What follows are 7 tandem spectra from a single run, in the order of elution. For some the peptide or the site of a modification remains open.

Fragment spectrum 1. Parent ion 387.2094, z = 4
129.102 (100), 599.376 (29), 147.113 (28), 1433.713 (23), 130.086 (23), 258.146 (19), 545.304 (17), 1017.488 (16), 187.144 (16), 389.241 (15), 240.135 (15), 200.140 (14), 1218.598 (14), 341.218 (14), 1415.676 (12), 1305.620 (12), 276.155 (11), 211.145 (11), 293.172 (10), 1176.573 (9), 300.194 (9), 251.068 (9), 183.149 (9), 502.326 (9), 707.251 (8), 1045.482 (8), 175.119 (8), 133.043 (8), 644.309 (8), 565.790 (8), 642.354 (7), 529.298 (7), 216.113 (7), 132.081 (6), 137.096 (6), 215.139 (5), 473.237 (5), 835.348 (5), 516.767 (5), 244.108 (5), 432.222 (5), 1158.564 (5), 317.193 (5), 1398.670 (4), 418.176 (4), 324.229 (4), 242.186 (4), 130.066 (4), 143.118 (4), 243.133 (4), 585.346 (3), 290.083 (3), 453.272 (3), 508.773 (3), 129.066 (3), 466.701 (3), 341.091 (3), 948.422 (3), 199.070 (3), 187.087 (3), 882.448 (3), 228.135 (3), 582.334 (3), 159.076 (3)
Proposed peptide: KAKAWSDC[Carbamidomethyl]PQ[Deamidated]IIK (near certain, 98%)
Peak labels: 129.102 is y1-18; 130.086 is y1-17; 133.043 is immonium C(cam); 147.113 is y1; 187.144 is y3^2+; 200.140 is b2; 242.186 is y2-18; 300.194 is y5^2+; 453.272 is internal PQ[Deamidated]II; 473.237 is y12^3+; 502.326 is y4; 585.346 is b5; 599.376 is y5; 1218.598 is y10

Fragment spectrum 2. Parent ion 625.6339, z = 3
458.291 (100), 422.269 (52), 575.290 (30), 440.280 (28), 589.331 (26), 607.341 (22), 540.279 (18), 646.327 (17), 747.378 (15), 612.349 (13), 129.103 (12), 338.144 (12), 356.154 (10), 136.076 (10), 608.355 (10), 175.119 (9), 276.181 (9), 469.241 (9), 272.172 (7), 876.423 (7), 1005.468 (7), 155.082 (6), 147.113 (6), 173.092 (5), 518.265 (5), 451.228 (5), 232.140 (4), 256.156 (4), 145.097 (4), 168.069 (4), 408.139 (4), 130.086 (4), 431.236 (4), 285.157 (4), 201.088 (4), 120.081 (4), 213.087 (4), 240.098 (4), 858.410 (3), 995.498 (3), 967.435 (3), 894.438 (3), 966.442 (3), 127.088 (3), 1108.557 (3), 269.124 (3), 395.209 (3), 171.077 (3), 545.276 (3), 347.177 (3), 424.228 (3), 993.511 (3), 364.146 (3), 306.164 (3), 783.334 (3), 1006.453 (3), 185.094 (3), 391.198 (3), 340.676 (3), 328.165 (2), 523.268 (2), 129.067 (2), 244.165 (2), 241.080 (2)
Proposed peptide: [Delta:H(2)C(2)]-AGNSLAASTAEETAGSAQGR (very likely, 85%)
Peak labels: 127.088 is a2; 155.082 is b2; 175.119 is y1; 232.140 is y2; 269.124 is b3; 338.144 is b4-18; 356.154 is b4; 431.236 is y4; 451.228 is b5-18; 469.241 is b5; 518.265 is y5; 540.279 is b6; 575.290 is y6; 646.327 is y7; 747.378 is y8; 858.410 is y9-18; 876.423 is y9; 1005.468 is y10

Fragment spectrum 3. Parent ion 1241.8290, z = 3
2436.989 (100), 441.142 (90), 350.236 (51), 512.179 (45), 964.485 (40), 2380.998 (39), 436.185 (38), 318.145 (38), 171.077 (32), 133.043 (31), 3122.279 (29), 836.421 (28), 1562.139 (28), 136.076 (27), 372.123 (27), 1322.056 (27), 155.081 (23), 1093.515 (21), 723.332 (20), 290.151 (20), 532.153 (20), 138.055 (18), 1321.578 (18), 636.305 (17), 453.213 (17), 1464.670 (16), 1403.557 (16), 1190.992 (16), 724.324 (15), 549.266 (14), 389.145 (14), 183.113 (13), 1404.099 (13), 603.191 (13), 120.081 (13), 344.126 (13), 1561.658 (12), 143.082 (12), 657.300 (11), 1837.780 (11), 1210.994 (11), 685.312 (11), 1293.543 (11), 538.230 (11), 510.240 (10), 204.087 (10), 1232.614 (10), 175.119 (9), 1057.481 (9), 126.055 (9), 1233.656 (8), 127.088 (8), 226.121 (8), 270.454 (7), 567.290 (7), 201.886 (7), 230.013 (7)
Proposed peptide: C[Pyro-carbamidomethyl]DLC[Carbamidomethyl]APGYYGFGPTGC[Carbamidomethyl]QAC[Carbamidomethyl]QC[Carbamidomethyl]SHEGALSSLC[Carbamidomethyl]EK (toss-up, 40%)
Peak labels: 120.081 is immonium F; 133.043 is immonium C(cam); 136.076 is immonium Y; 226.121 is internal APG; 318.145 is internal PGY; 344.126 is a3; 372.123 is b3; 436.185 is y3; 532.153 is b4; 538.230 is internal PGYYG; 549.266 is y4; 603.191 is b5; 636.305 is y5; 723.332 is y6; 836.421 is y7; 964.485 is y9; 1093.515 is y10; 2436.989 is y22

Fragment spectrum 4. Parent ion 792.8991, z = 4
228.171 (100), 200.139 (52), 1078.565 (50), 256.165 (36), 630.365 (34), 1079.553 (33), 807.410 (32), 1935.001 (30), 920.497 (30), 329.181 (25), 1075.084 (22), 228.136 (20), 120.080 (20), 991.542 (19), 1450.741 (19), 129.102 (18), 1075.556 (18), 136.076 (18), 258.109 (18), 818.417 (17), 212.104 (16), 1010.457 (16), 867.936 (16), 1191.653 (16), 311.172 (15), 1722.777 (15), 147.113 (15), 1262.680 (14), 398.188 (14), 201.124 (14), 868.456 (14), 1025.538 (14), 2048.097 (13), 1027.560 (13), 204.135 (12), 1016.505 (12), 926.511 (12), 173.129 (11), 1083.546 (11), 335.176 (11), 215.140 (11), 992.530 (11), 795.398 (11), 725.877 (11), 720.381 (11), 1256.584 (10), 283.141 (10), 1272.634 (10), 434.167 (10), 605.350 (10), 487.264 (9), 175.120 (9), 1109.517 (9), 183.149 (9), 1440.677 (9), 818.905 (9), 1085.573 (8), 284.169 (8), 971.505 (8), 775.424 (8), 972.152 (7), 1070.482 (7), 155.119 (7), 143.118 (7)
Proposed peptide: K[Formyl]VADALTNAVAHVDDM[Oxidation]PNALSALSDLHAHK (toss-up, 40%)
Peak labels: 129.102 is a1; 147.113 is y1; 228.171 is a2; 256.165 is b2; 258.109 is internal ADA; 283.141 is internal PNA; 284.169 is y2; 311.172 is internal LTN-18; 329.181 is internal LTN; 487.264 is y9-18^2+; 605.350 is y5; 720.381 is y6; 807.410 is y7; 920.497 is y8; 991.542 is y9; 1078.565 is y10; 1191.653 is y11; 1262.680 is y12

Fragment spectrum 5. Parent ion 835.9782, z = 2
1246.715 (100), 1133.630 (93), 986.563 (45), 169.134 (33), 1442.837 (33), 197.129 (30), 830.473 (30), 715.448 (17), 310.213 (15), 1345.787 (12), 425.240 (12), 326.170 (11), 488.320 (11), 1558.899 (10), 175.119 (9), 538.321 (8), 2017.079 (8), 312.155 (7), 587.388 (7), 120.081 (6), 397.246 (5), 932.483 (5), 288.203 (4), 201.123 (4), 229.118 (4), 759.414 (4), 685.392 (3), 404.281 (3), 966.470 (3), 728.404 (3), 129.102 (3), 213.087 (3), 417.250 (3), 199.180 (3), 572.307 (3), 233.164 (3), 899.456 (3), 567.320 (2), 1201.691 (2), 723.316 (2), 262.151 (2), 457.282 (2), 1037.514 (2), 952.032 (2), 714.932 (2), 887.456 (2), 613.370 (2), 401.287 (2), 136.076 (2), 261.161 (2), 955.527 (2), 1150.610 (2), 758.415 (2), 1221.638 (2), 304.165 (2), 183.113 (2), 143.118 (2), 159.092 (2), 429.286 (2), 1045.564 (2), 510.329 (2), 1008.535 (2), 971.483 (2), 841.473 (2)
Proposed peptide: LDPVLFK[Formyl]DQVSILR (very likely, 90%)
Peak labels: 120.081 is immonium F; 169.134 is internal PV-28; 175.119 is y1; 197.129 is internal PV; 201.123 is a2; 213.087 is internal DP; 229.118 is b2; 233.164 is internal LF-28; 261.161 is internal LF; 288.203 is y2; 304.165 is internal FK[Formyl]; 310.213 is internal PVL; 312.155 is internal DPV; 326.170 is b3; 397.246 is a4; 401.287 is y3; 417.250 is internal LFK[Formyl]; 425.240 is b4; 457.282 is internal PVLF; 488.320 is y4; 510.329 is a5; 538.321 is b5; 567.320 is y9^2+; 587.388 is y5; 613.370 is internal PVLFK[Formyl]; 685.392 is b6; 715.448 is y6; 830.473 is y7; 986.563 is y8; 1133.630 is y9; 1246.715 is y10; 1345.787 is y11; 1442.837 is y12

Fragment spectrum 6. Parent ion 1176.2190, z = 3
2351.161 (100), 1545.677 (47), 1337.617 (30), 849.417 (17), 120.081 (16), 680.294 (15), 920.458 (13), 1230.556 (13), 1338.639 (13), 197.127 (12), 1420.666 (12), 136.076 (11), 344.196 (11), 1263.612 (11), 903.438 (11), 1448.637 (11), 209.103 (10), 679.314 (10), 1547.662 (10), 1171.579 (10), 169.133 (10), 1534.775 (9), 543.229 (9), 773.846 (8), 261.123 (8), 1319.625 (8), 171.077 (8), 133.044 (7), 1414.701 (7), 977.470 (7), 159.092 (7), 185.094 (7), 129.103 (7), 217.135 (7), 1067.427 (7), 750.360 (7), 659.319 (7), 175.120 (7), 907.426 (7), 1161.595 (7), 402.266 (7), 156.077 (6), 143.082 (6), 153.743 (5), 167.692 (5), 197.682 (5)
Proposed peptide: AHNQDLGLAGSC[Carbamidomethyl]LPVFSTLPFAYC[Carbamidomethyl]NIHQVC[Carbamidomethyl]H (very likely, 90%)
Peak labels: 120.081 is immonium F; 133.044 is immonium C(cam); 136.076 is immonium Y; 156.077 is y1; 169.133 is internal PV-28; 197.127 is internal PV; 209.103 is b2; 344.196 is internal PVF; 543.229 is y4; 679.314 is b6; 680.294 is y5; 849.417 is b8; 903.438 is b9-17; 907.426 is y7; 920.458 is b9; 977.470 is b10; 1319.625 is b13-18; 1337.617 is b13; 1448.637 is y11; 1545.677 is y12

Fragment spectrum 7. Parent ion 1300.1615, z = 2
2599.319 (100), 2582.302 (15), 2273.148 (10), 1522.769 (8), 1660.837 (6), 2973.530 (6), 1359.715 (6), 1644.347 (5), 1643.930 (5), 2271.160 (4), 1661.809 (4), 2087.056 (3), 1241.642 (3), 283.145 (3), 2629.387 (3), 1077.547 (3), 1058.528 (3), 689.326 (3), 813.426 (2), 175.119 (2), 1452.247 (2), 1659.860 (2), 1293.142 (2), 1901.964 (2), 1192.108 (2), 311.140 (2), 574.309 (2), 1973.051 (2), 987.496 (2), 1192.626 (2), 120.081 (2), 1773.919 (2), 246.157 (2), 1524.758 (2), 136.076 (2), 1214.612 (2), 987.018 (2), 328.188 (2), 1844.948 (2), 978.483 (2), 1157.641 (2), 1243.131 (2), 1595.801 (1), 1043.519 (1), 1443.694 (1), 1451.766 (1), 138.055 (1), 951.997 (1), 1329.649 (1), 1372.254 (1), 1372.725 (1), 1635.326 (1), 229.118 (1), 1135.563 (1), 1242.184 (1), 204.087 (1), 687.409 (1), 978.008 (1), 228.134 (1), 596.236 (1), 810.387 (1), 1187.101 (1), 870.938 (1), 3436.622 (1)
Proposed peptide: no reliable match

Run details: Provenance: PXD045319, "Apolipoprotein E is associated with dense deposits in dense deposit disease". The sample was sourced from Homo sapiens. Conditions of this sample: material: laser-microdissected glomeruli (FFPE kidney biopsy). Protease used: trypsin.